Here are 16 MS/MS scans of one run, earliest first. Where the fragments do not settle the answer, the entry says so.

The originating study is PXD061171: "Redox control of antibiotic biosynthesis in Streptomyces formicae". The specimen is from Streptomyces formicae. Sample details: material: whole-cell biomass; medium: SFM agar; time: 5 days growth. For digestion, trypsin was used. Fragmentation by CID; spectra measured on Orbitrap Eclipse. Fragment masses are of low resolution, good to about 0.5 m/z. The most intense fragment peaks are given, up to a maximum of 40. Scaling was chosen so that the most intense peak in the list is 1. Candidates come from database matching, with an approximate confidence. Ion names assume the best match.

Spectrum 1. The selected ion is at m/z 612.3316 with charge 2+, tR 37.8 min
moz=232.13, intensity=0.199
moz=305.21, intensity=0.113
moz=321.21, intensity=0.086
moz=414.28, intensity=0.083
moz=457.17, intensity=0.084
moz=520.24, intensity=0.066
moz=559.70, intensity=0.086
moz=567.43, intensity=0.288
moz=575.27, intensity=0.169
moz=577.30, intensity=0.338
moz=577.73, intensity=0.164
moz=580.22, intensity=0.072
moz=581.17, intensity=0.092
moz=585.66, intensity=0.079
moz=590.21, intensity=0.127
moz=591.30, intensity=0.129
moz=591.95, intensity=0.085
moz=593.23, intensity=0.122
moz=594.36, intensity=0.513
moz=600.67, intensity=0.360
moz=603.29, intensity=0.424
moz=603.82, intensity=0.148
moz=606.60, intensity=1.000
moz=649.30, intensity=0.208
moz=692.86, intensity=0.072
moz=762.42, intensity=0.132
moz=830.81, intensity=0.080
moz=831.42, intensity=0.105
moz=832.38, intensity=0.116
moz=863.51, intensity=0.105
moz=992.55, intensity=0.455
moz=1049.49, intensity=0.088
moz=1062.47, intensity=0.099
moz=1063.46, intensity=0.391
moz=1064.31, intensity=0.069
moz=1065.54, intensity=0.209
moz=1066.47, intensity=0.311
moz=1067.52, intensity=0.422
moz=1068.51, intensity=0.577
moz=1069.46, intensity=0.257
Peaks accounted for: 232.13 = y2 +GR, 575.27 = y5 +LTE, 832.38 = y7 +QE, 520.24 = b2 +(+304.21)-SQ, 649.30 = b3 +E, 762.42 = b4 +L, 863.51 = b5 +T, 992.55 = b6 +E, 1049.49 = b7 +G, 603.29 = parent-18^2
Candidate: (+304.21)-SQELTEGR
ID confidence: almost certain, 99%

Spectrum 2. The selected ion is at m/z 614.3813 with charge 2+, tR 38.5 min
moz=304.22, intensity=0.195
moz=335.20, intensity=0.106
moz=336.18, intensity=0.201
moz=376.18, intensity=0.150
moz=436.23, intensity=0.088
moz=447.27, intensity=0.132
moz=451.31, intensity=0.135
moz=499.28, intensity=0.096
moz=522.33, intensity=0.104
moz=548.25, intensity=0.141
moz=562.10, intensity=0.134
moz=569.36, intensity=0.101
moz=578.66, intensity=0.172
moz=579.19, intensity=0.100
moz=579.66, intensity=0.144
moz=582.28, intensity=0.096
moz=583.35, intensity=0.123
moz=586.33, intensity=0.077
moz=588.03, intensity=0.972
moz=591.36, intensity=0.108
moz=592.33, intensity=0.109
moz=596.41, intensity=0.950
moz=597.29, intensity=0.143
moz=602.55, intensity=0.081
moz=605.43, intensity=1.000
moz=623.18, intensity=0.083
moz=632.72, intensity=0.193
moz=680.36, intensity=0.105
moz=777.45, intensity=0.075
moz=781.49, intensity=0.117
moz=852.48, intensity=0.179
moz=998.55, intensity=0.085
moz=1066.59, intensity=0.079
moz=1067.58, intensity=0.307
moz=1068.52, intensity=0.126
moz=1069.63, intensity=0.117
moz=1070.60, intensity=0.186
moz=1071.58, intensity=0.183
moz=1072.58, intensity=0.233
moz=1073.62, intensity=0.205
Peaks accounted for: 451.31 = y1 +K(+304.21), 522.33 = y2 +A, 680.36 = y4 +GT, 781.49 = y5 +T, 852.48 = y6 +A, 376.18 = b1 +(+304.21)-A, 447.27 = b2 +A, 548.25 = b3 +T, 777.45 = b6 +GTA
Candidate: (+304.21)-AATGTAK(+304.21)
ID confidence: almost certain, 99%

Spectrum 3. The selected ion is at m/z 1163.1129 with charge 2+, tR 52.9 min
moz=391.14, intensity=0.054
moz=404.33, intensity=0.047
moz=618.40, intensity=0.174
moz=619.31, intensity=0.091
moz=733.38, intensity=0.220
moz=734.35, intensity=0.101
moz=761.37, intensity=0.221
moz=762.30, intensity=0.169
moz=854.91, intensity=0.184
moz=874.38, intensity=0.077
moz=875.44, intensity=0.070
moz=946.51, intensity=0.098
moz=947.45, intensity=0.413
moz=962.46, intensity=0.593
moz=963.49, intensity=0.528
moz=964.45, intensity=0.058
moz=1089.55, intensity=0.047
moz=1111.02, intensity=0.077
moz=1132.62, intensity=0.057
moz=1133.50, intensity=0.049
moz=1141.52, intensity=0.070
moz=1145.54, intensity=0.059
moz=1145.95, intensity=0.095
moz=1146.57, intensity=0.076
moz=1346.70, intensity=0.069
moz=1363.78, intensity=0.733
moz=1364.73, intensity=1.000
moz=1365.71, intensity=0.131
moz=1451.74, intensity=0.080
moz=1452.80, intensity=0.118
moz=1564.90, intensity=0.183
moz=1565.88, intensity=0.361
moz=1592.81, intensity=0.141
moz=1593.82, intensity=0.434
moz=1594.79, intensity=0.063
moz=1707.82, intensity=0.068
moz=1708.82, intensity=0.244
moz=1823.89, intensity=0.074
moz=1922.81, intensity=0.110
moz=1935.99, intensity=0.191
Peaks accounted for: 391.14 = y3 +DTR, 761.37 = y7, 874.38 = y8 +L, 1363.78 = y10 +GK(+304.21), 1592.81 = y12 +ND, 1707.82 = y13 +D, 854.91 = y13^2, 404.33 = b1 +(+304.21)-V, 618.40 = b3 +VD, 733.38 = b4 +D, 962.46 = b6 +ND, 1451.74 = b8 +GK(+304.21), 1564.90 = b9 +L, 1346.70 = y10-17, 619.31 = b3 M+1, 734.35 = b4 M+1
Candidate: (+304.21)-VVDDNDGK(+304.21)LPTGDDTR
ID confidence: highly likely, 90%

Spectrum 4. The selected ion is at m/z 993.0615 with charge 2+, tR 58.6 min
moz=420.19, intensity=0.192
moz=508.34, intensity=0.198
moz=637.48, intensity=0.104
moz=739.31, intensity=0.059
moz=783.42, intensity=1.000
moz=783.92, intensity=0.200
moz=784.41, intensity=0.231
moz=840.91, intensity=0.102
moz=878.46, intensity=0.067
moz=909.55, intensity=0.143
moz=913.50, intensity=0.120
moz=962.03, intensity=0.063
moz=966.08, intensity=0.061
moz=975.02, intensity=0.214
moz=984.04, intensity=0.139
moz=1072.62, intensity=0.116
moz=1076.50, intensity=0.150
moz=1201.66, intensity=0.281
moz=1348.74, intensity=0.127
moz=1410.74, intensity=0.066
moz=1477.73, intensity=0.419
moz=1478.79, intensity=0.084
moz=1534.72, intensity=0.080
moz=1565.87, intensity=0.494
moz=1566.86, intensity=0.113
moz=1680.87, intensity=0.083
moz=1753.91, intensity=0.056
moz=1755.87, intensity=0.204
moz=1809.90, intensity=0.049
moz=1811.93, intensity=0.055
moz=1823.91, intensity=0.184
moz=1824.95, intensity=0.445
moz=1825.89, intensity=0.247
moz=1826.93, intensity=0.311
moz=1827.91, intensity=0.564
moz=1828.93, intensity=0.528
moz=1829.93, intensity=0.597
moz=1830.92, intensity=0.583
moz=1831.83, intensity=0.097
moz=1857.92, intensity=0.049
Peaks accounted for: 508.34 = y2 +GK(+304.21), 637.48 = y3 +E, 784.41 = y4 +F, 913.50 = y5 +E, 1076.50 = y6 +Y, 1565.87 = y8 +GK(+304.21), 783.42 = y8^2, 420.19 = b1 +(+304.21)-D, 909.55 = b3 +GK(+304.21), 1072.62 = b4 +Y, 1201.66 = b5 +E, 1348.74 = b6 +F, 1477.73 = b7 +E, 739.31 = b7^2, 1534.72 = b8 +G, 984.04 = parent-18^2, 1478.79 = b7 M+1, 1566.86 = y8 M+1
Candidate: (+304.21)-DGK(+304.21)YEFEGK(+304.21)
ID confidence: almost certain, 99%

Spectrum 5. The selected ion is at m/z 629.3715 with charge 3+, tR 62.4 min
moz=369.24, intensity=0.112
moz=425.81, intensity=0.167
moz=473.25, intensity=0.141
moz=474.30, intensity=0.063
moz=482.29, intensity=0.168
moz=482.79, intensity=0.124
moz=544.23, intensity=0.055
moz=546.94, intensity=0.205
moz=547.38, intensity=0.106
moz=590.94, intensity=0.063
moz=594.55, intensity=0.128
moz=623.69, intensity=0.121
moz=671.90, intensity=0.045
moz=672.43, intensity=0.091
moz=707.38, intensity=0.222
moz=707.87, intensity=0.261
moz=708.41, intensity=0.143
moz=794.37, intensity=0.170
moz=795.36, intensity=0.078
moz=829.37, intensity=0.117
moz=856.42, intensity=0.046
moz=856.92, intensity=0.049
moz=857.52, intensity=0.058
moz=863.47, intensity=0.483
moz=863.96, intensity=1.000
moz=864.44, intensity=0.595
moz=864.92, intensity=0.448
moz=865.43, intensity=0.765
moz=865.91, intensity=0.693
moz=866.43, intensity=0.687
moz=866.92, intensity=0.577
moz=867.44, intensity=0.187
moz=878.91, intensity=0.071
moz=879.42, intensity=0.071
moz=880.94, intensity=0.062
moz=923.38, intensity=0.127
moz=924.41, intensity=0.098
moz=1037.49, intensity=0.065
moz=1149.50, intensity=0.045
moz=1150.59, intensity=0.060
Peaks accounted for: 473.25 = y5, 544.23 = y6 +A, 707.38 = y7 +Y, 794.37 = y8 +S, 923.38 = y9 +E, 1149.50 = y11 +LL, 369.24 = b1^2 +(+304.21)-K(+304.21), 425.81 = b2^2 +L, 482.29 = b3^2 +L, 546.94 = b4^2 +E, 671.90 = b6^2 +SY, 707.87 = b7^2 +A, 856.92 = b11^2, 623.69 = parent-18^3, 795.36 = y8 M+1
Candidate: (+304.21)-K(+304.21)LLESYAPGGSR
ID confidence: highly likely, 90%

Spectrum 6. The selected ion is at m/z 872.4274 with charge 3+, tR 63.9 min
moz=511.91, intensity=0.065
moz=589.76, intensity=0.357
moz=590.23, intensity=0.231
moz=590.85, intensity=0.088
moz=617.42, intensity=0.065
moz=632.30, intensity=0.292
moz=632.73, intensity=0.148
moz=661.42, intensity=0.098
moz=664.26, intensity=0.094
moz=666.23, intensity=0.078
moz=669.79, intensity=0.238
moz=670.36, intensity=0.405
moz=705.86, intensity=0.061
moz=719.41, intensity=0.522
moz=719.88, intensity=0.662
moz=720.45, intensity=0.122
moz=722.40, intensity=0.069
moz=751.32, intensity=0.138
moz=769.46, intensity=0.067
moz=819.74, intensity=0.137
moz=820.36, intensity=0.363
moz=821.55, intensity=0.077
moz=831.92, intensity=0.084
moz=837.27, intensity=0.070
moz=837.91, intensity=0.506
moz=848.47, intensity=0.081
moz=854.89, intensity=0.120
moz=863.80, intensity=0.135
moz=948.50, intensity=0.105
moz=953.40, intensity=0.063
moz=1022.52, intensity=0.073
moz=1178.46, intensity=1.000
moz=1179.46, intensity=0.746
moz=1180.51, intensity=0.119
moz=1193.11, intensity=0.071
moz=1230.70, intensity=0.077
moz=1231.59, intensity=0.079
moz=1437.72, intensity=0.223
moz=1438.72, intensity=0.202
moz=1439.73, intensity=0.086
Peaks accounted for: 666.23 = y6, 953.40 = y9 +SEA, 1178.46 = y12 +PGA, 589.76 = y12^2, 617.42 = b4, 1022.52 = b7 +YNQ, 511.91 = b7^2, 1437.72 = b12, 719.88 = b12^2, 831.92 = b15^2 +PGA, 848.47 = y8-18, 1179.46 = y12 M+1, 1438.72 = b12 M+1
Candidate: (+304.21)-GAIAYNQSTAGVPGASEAGDDFGR
ID confidence: about even, 60%
Other possibilities: another sequence or form - about even, 40%

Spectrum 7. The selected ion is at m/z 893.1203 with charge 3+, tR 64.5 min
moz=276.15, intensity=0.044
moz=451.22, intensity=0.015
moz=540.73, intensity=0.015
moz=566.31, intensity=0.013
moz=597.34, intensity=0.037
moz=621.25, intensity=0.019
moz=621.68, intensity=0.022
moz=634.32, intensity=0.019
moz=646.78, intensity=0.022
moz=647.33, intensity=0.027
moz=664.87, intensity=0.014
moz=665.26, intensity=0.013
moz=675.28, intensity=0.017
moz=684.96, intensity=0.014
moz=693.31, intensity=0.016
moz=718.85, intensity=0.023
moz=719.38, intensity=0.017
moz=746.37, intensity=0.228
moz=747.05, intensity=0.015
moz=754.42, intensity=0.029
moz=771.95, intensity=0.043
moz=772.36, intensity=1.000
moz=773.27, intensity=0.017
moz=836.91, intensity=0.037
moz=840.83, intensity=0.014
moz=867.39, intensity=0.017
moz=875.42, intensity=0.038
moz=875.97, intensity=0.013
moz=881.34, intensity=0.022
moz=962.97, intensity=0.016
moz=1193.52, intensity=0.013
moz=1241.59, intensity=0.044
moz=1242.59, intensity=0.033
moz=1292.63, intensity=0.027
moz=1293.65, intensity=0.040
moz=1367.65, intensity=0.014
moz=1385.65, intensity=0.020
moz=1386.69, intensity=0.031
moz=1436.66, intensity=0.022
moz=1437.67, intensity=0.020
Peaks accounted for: 566.31 = y2 +DK(+304.21), 754.42 = y4 +ST, 1241.59 = y8, 1385.65 = y10 +GS, 1193.52 = b9, 597.34 = b9^2, 1292.63 = b10 +V, 646.78 = b10^2, 1436.66 = b12 +GS, 718.85 = b12^2, 1242.59 = y8 M+1, 1437.67 = b12 M+1
Candidate: (+304.21)-ANSSETGELVGSPQDFSTDK(+304.21)
ID confidence: highly likely, 90%

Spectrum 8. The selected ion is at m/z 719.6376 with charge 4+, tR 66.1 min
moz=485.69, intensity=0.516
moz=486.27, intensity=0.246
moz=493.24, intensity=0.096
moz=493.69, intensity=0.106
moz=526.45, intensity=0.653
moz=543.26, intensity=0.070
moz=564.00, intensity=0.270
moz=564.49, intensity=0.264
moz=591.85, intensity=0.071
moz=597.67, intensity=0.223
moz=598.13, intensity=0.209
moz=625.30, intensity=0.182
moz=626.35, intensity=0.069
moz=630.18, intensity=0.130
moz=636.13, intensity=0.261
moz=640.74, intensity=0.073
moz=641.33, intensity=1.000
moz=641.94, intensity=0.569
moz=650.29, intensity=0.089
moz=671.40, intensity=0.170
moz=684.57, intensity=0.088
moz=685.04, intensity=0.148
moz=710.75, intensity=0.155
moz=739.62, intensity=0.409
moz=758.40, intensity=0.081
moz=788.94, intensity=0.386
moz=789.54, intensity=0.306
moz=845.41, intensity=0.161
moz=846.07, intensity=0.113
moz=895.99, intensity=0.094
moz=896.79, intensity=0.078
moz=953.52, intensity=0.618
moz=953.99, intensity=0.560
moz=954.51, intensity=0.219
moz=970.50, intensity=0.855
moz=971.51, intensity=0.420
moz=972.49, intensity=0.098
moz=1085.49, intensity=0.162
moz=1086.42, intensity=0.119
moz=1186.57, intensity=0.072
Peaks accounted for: 671.40 = y7, 758.40 = y8 +S, 970.50 = y10 +PD, 485.69 = y10^2, 1085.49 = y11 +D, 543.26 = y11^2, 1186.57 = y12 +T, 650.29 = y13^2 +L, 739.62 = b9^2, 845.41 = b11^2 +VL, 895.99 = b12^2 +T, 953.52 = b13^2 +D, 788.94 = b10^2 or y16-18^2, 971.51 = y10 M+1, 1086.42 = y11 M+1
Candidate: (+304.21)-EGGDEGK(+304.21)PVVLTDPDSPAGSALR
ID confidence: highly likely, 90%

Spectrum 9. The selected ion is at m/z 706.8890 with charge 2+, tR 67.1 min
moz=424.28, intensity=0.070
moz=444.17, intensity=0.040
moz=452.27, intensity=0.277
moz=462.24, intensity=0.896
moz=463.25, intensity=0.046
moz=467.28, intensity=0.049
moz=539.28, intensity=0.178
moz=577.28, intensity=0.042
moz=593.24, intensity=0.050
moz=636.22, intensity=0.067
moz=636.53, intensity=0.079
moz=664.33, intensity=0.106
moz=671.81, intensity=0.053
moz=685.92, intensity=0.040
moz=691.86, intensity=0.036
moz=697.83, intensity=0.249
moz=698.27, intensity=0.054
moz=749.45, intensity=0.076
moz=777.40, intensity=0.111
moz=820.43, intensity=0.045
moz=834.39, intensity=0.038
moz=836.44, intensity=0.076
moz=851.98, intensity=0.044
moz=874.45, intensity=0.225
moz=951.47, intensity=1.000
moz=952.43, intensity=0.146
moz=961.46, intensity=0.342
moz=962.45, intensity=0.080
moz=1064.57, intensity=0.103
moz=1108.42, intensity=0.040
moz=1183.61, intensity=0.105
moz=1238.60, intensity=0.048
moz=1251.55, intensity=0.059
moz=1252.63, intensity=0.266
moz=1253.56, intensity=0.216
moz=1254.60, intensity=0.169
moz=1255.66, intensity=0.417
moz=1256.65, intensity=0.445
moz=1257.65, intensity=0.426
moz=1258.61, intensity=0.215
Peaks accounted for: 462.24 = y4, 577.28 = y5 +D, 777.40 = y7 +TV, 874.45 = y8 +P, 961.46 = y9 +S, 452.27 = b1 +(+304.21)-F, 539.28 = b2 +S, 636.53 = b3 +P, 836.44 = b5 +TV, 951.47 = b6 +D, 1064.57 = b7 +L, 1238.60 = b9 +SS, 444.17 = y4-18, 424.28 = a1, 697.83 = parent-18^2, 463.25 = y4 M+1, 952.43 = b6 M+1, 962.45 = y9 M+1
Candidate: (+304.21)-FSPTVDLSSR
ID confidence: almost certain, 99%

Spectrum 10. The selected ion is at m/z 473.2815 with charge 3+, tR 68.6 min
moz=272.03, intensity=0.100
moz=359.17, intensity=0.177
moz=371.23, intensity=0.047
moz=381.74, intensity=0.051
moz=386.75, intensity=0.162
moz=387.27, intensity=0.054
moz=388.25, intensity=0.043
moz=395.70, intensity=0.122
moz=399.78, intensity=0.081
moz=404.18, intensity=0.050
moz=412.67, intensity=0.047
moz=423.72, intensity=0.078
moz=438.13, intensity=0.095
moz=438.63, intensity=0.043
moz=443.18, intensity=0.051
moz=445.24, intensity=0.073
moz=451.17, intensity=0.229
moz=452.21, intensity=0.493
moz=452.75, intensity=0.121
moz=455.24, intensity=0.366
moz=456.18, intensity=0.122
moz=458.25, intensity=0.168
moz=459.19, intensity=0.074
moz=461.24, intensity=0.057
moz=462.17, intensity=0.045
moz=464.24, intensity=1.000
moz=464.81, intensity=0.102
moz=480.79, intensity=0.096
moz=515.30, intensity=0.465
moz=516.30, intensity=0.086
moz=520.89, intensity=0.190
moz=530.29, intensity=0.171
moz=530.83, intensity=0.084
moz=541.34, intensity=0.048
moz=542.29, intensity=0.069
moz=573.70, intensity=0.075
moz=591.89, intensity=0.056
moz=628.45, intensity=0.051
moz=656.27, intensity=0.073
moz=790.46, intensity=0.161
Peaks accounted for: 272.03 = y2 +PR, 359.17 = y3 +S, 458.25 = y4 +V, 515.30 = y5 +G, 628.45 = y6 +L, 790.46 = b5, 395.70 = b5^2, 452.21 = b6^2 +L, 480.79 = b7^2 +G, 530.29 = b8^2 +V, 542.29 = b3-18, 386.75 = b5-18^2, 461.24 = a2, 516.30 = y5 M+1
Candidate: (+304.21)-ALATELGVSPR
ID confidence: almost certain, 99%

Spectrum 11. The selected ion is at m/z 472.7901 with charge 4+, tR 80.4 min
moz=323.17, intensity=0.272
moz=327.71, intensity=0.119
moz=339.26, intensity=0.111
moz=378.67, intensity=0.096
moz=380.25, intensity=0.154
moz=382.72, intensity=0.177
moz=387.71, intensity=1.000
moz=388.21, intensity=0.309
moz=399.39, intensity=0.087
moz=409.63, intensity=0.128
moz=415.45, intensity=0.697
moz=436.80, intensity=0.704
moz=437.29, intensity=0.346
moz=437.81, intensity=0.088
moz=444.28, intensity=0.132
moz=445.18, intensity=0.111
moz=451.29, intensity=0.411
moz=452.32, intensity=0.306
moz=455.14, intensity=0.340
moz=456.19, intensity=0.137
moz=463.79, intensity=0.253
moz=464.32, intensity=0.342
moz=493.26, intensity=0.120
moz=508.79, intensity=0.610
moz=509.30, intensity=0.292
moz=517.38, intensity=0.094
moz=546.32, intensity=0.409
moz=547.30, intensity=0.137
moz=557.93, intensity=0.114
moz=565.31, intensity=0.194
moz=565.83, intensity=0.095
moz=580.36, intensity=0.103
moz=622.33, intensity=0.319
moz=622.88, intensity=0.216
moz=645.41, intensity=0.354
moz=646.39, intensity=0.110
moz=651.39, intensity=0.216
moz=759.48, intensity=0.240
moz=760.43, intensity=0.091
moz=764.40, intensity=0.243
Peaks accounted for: 451.29 = y1 +K(+304.21), 580.36 = y2 +E, 339.26 = y3^2 +P, 387.71 = y4^2 +P, 508.79 = y6^2 +IE, 565.31 = y7^2 +I, 622.33 = y8^2 +N, 546.32 = b3 +(+304.21)-ALG, 645.41 = b4 +V, 759.48 = b5 +N, 436.80 = b6^2 +I, 493.26 = b7^2 +I, 557.93 = b8^2 +E, 547.30 = b3 M+1, 646.39 = b4 M+1, 760.43 = b5 M+1
Candidate: (+304.21)-ALGVNIIEPPEK(+304.21)
ID confidence: almost certain, 99%

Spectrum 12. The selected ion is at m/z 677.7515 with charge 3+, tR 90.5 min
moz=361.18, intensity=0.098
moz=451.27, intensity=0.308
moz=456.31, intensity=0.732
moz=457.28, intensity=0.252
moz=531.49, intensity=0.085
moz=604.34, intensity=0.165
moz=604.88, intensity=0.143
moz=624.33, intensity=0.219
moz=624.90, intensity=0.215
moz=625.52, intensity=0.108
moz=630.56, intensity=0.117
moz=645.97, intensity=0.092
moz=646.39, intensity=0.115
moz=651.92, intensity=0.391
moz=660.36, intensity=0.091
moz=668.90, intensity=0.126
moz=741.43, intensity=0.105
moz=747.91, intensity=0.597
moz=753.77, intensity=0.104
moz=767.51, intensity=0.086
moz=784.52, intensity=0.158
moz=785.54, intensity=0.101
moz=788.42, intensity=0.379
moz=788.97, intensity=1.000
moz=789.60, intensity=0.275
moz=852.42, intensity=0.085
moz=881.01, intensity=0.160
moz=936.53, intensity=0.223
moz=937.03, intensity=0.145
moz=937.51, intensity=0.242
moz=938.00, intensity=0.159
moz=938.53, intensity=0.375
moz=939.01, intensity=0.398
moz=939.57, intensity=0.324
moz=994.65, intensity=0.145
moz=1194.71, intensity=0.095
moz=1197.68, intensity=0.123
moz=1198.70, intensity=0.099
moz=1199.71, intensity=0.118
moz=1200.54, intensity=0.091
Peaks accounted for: 456.31 = y4, 741.43 = y7 +GLD, 624.33 = y12^2, 784.52 = b4, 646.39 = b9^2, 788.97 = b12^2 +GLD, 881.01 = b14^2 +LA, 852.42 = y8-17, 767.51 = b4-17, 457.28 = y4 M+1, 785.54 = b4 M+1
Candidate: (+304.21)-RLPIPPALQGLDLAPR
ID confidence: highly likely, 90%

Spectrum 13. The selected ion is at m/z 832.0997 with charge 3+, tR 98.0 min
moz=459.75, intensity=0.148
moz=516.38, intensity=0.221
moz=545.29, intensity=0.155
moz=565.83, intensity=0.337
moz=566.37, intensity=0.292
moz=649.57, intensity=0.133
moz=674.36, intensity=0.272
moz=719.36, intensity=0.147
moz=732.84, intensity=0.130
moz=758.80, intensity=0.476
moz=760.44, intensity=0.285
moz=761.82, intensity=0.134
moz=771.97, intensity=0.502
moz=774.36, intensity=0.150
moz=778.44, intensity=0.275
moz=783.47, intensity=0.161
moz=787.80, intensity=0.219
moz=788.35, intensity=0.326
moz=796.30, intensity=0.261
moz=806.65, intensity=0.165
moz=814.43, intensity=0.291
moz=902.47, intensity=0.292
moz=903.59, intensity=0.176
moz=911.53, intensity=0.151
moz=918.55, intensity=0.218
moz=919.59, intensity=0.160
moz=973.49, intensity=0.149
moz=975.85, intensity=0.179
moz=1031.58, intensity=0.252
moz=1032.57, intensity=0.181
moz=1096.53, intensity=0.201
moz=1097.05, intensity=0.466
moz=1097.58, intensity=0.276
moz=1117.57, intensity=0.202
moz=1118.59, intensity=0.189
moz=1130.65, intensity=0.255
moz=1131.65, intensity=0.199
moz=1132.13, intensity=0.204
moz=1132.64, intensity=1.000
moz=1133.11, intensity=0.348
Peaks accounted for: 545.29 = y5, 674.36 = y6 +E, 902.47 = y8 +EV, 973.49 = y9 +A, 1117.57 = y11 +GS, 732.84 = y14^2 +VC(+57.02)S, 918.55 = b7, 1031.58 = b8 +L, 1130.65 = b9 +V, 565.83 = b9^2, 975.85 = b17^2, 1097.05 = b19^2 +EL, 1132.13 = b20^2 +A, 903.59 = y8 M+1, 919.59 = b7 M+1, 1032.57 = b8 M+1, 1131.65 = b9 M+1
Candidate: (+304.21)-SDGIAGLLVC(+57.02)SGSAEVEELAGR
ID confidence: highly likely, 90%

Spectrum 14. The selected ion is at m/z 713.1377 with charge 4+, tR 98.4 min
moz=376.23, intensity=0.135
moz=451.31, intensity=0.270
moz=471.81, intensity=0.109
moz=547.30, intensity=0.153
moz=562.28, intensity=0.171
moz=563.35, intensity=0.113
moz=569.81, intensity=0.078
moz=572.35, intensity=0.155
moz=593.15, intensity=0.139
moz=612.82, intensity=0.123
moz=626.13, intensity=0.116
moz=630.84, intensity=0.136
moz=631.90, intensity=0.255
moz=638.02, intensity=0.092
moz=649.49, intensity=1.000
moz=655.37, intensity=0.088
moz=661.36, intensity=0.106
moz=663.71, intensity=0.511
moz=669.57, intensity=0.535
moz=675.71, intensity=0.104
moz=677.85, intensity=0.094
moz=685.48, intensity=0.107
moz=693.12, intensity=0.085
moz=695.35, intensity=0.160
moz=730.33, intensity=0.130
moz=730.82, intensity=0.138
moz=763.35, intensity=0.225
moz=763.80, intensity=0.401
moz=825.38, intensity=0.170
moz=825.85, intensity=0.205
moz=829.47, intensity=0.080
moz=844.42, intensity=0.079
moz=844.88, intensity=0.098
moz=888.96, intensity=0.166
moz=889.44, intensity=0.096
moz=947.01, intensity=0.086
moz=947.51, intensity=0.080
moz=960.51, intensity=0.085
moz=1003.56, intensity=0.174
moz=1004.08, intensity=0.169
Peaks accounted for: 376.23 = y4, 562.28 = y5 +W, 661.36 = y6 +V, 960.51 = y9 +GEL, 888.96 = b15^2, 844.42 = b14-18^2
Candidate: (+304.21)-LGVPVHVDNDANLGALGELVWGSGR
ID confidence: highly likely, 90%

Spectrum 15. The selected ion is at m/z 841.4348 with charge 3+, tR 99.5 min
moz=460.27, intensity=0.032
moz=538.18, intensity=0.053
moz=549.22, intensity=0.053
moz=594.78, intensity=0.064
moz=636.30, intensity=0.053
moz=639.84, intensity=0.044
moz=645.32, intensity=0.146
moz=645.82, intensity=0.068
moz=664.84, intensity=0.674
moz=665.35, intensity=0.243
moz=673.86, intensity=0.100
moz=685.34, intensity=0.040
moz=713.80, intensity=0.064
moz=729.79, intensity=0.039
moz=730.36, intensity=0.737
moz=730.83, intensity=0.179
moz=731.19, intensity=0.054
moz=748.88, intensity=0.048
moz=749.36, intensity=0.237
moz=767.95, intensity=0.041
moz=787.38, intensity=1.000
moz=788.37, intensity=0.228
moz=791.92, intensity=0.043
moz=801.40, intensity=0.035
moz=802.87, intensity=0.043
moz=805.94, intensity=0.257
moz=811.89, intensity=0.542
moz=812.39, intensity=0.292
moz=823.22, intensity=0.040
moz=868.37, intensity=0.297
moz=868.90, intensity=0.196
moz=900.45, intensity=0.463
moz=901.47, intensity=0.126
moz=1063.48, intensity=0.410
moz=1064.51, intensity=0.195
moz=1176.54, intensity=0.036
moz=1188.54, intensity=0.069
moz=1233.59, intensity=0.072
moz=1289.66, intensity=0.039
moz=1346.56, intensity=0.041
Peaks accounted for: 460.27 = y4, 787.38 = y7 +PTE, 900.45 = y8 +I, 1063.48 = y9 +Y, 1176.54 = y10 +L, 1233.59 = y11 +G, 801.40 = b4, 1188.54 = b7 +NC(+57.02)L, 594.78 = b7^2, 1289.66 = b8 +T, 645.32 = b8^2, 1346.56 = b9 +G, 673.86 = b9^2, 730.36 = b10^2 +L, 811.89 = b11^2 +Y, 868.37 = b12^2 +I, 636.30 = b3-18, 664.84 = b9-18^2, 802.87 = b11-18^2, 788.37 = y7 M+1, 901.47 = y8 M+1, 1064.51 = y9 M+1
Candidate: (+304.21)-TTFFNC(+57.02)LTGLYIPTEGEVR
ID confidence: highly likely, 90%

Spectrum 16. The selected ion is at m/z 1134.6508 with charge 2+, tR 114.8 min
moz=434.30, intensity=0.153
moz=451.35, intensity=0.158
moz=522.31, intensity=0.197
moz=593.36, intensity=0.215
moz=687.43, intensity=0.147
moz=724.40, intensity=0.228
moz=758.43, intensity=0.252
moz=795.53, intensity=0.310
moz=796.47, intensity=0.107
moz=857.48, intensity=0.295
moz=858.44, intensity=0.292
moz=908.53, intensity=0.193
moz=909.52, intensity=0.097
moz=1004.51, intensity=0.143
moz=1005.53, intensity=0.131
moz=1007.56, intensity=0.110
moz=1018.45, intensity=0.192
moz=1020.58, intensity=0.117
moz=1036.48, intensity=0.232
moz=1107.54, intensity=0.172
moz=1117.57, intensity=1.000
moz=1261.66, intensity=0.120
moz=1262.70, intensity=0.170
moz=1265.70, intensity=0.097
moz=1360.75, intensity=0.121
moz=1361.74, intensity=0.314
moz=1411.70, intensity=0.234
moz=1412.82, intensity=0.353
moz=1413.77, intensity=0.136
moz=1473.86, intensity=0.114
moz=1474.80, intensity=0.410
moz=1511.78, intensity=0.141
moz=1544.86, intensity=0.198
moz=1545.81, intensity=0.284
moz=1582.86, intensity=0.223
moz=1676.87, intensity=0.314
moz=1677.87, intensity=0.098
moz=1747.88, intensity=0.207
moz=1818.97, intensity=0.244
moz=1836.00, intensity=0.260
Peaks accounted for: 451.35 = y1 +K(+304.21), 522.31 = y2 +A, 593.36 = y3 +A, 724.40 = y4 +M, 795.53 = y5 +A, 908.53 = y6 +L, 1007.56 = y7 +V, 1411.70 = y10 +FEQ, 687.43 = b4, 758.43 = b5 +A, 857.48 = b6 +V, 1004.51 = b7 +F, 1261.66 = b9 +EQ, 1360.75 = b10 +V, 1473.86 = b11 +L, 1544.86 = b12 +A, 434.30 = b1 or y1-17, 796.47 = y5 M+1, 909.52 = y6 M+1
Candidate: (+304.21)-EGPVAVFEQVLAMAAK(+304.21)
ID confidence: almost certain, 99%